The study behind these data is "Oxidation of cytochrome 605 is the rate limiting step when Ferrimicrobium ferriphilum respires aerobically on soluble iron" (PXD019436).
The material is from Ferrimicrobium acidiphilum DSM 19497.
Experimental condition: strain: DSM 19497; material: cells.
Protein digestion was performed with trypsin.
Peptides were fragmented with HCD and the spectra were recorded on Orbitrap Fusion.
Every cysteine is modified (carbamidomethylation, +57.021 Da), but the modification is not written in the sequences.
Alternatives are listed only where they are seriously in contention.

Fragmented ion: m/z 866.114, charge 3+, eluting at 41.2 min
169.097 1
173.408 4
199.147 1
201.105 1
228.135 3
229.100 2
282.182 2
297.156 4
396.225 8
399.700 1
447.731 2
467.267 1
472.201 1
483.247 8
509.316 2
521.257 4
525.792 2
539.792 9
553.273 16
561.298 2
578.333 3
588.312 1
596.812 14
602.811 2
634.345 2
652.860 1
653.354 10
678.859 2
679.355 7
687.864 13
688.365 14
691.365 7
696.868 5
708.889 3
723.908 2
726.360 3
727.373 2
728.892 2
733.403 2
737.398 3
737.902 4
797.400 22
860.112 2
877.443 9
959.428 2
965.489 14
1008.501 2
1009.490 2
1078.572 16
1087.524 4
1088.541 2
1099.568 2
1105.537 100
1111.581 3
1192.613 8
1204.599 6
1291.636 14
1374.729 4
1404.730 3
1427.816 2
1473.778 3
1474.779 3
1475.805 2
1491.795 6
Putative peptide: GIAHTM(ox)VAPALNLSVPMWGLSGTEK
Match confidence: high
Elemental formula: C115H186N30O34S2 | Calculated monoisotopic mass: 2595.3189 Da | From protein: Uncharacterized protein (FEAC_24950, A0A0D8FU75) | Position in protein: 138-162 | Organism: Ferrimicrobium acidiphilum | Measured neutral mass: 2595.320 Da | Specificity: one end was not made by the enzyme
Identified fragments: 169.10 [int(AP)] | 201.11 [int(PM-CO)] | 228.14 [int(LN)] | 229.10 [int(PM)] | 282.18 [int(PAL)] | 396.23 [int(PALN)] | 447.73 [b9 2+] | 472.20 [int(PMWG)] | 483.25 [b10 2+] | 521.26 [y5] | 539.79 [b11 2+] | 553.27 [y10 2+] | 596.81 [b12 2+] | 602.81 [y11 2+] | 634.35 [y6] | 653.35 [b13 2+] | 687.86 [b14-H2O 2+] | 688.37 [b14-NH3 2+] | 691.37 [y7] | 696.87 [b14 2+] | 726.36 [b7] | 733.40 [b8-CH4SO] | 737.40 [b15-H2O 2+] | 737.90 [b15-NH3 2+] | 797.40 [b8] | 860.11 [parent-H2O 3+] | 877.44 [y8] | 965.49 [b10] | 1008.50 [y9] | 1078.57 [b11] | 1087.52 [y10-H2O] | 1105.54 [y10] | 1192.61 [b12] | 1204.60 [y11] | 1291.64 [y12] | 1374.73 [b14-H2O] | 1404.73 [y13] | 1473.78 [b15-H2O] | 1474.78 [b15-NH3] | 1491.80 [b15]